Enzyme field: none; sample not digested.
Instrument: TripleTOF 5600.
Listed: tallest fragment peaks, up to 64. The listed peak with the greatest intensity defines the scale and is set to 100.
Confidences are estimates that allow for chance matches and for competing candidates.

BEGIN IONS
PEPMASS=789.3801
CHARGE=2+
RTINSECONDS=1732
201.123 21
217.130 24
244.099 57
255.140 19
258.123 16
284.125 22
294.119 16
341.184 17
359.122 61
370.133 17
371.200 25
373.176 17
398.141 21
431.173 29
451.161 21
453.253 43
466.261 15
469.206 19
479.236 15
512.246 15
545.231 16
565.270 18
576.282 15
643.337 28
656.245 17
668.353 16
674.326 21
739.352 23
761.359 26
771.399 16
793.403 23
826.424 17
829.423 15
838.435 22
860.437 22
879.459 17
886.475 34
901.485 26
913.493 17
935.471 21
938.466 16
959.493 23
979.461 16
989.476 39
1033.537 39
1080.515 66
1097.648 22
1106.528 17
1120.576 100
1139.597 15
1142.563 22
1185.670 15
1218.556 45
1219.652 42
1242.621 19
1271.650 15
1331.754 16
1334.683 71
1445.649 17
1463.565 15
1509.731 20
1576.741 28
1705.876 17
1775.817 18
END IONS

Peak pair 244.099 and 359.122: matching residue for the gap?
A gap of 115.023 fits aspartate (D), residue mass 115.027.

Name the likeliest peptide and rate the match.
NEDVSFSRPADLDL (very high)

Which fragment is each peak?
[(1120.576, "y10"), (1334.683, "y12"), (359.122, "b3"), (244.099, "b2"), (1218.556, "b11"), (1219.652, "y11"), (1033.537, "y9"), (886.475, "y8"), (643.337, "y6"), (545.231, "b5"), (512.246, "int(PADLD)")]

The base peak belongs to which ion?
The ion at m/z 1120.576 is y10, corresponding to the last 10 residues (SFSRPADLDL), charge 1+.

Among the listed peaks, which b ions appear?
b2, b3, b5 and b11.

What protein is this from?
Mitochondrial fission factor (MFF, Q9GZY8), residues 89 to 102.

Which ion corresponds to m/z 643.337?
The peak at m/z 643.337 belongs to y6, i.e. the last 6 residues (PADLDL), charge 1+.